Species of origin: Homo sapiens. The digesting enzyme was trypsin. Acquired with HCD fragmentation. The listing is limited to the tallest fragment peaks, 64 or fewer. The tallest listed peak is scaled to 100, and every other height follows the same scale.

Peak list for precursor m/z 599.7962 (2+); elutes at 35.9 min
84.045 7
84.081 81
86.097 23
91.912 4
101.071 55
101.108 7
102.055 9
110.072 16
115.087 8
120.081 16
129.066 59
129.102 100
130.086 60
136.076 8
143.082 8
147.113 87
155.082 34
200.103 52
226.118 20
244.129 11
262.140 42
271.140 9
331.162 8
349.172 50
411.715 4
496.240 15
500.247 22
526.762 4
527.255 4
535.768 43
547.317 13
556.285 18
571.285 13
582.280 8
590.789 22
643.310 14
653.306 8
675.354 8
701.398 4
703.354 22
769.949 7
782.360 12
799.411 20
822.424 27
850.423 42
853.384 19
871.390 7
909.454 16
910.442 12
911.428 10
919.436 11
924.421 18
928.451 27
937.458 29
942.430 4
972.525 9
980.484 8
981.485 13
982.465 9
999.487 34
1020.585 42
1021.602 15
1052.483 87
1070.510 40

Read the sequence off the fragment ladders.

Precursor m/z = 599.7962, charge = 2+, neutral mass = 1197.578 Da.

y series, read from the C-terminus, beginning at water plus a proton (19.018):
y1 147.113: +128.095 = K
y2 262.140: +115.027 = D
y3 349.172: +87.032 = S
y4 496.240: +147.068 = F
y5 643.310: +147.070 = F
y6 799.411: +156.101 = R
y7 928.451: +129.040 = E
y8 999.487: +71.036 = A
Going from the last y ion to the whole peptide (MH+): 199.10 = possibly A + Q (order not shown)

b series (read from the N-terminus; start 1.007, a proton):
b? 129.066: +128.059 = possibly Q, or A + G (order not shown)
b? 200.103: +71.037 = A
b? 271.140: +71.037 = A
b? 556.285: +285.145 = possibly E + R, or V + W (order not shown)
b? 703.354: +147.069 = F
b? 850.423: +147.069 = F
b? 937.458: +87.035 = S
b? 1052.483: +115.025 = D
Step from the final b ion to the whole peptide (MH+ - H2O): 128.09 = K

So far the sequence reads [128.059]AAERFFSDK, with masses in place of the unread parts.

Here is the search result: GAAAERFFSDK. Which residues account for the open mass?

128.059 Da is GA, whose residues add up to 128.059.
The whole peptide comes to 1197.578 Da, against 1197.578 measured.

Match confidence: high
Fragment annotation: 84.045 imm(E-H2O); 84.081 imm(K-NH3); 101.071 a2; 101.108 imm(K); 102.055 imm(E); 115.087 int(AA-CO); 120.081 imm(F); 129.066 b2; 129.102 y1-H2O; 130.086 y1-NH3; 143.082 int(AA); 147.113 y1; 200.103 b3; 244.129 y2-H2O; 262.140 y2; 271.140 b4; 331.162 y3-H2O; 349.172 y3; 496.240 y4; 500.247 y8^2; 526.762 y9-H2O^2; 527.255 y9-NH3^2; 535.768 y9^2; 556.285 b6; 571.285 y10^2; 590.789 precursor-H2O^2; 643.310 y5; 675.354 a7; 703.354 b7; 799.411 y6; 822.424 a8; 850.423 b8; 909.454 a9; 910.442 y7-H2O; 911.428 y7-NH3; 919.436 b9-H2O; 928.451 y7; 937.458 b9; 981.485 y8-H2O; 982.465 y8-NH3; 999.487 y8; 1052.483 b10